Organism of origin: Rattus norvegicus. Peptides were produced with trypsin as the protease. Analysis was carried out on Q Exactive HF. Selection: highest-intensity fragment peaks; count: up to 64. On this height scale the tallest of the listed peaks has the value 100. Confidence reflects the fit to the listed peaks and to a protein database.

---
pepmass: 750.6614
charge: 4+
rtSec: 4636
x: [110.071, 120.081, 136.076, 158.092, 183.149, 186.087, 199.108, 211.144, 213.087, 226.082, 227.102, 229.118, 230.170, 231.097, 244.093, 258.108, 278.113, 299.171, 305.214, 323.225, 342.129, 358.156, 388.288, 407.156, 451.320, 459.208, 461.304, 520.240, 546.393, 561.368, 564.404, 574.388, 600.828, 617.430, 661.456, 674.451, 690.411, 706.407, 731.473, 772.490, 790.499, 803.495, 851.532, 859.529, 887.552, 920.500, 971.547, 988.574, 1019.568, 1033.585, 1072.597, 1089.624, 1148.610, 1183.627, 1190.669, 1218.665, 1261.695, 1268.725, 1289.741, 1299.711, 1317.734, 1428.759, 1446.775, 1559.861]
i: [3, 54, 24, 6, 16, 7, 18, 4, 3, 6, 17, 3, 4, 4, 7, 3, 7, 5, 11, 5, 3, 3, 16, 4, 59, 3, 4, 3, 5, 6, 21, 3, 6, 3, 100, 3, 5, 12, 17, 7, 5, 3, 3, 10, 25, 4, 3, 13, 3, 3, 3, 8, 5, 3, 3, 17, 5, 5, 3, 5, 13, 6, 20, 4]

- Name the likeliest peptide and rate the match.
  #1 NALK(tmtpro)QETEVELYNEFPEPIK(tmtpro), 99%

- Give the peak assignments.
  [(451.320, "y1"), (564.404, "y2"), (661.456, "y3"), (790.499, "y4"), (887.552, "y5"), (186.087, "b2"), (299.171, "b3"), (731.473, "b4"), (859.529, "b5"), (988.574, "b6"), (1089.624, "b7"), (1218.665, "b8"), (1317.734, "b9"), (1446.775, "b10"), (1559.861, "b11"), (546.393, "y2-H2O"), (772.490, "y4-H2O"), (971.547, "b6-NH3"), (1072.597, "b7-NH3"), (600.828, "b8-H2O++"), (1299.711, "b9-H2O"), (1428.759, "b10-H2O"), (158.092, "a2"), (1190.669, "a8"), (1289.741, "a9"), (183.149, "int. PI-CO"), (199.108, "int. PE-CO"), (211.144, "int. PI"), (213.087, "int. ET-H2O"), (226.082, "int. NE-H2O"), (227.102, "int. PE"), (229.118, "int. EV"), (231.097, "int. ET"), (244.093, "int. NE"), (258.108, "int. QE"), (278.113, "int. YN"), (407.156, "int. YNE"), (459.208, "int. ETEV"), (520.240, "int. ELYN"), (561.368, "int. K(tmtpro)Q"), (617.430, "int. ALK(tmtpro)"), (674.451, "int. LK(tmtpro)Q"), (690.411, "int. K(tmtpro)QE"), (803.495, "int. LK(tmtpro)QE"), (120.081, "imm. F"), (136.076, "imm. Y"), (305.214, "intact tag")]

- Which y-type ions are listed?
  y1, y2, y3, y4 and y5.

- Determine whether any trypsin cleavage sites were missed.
  No cut occurred after K4, so the count is 1.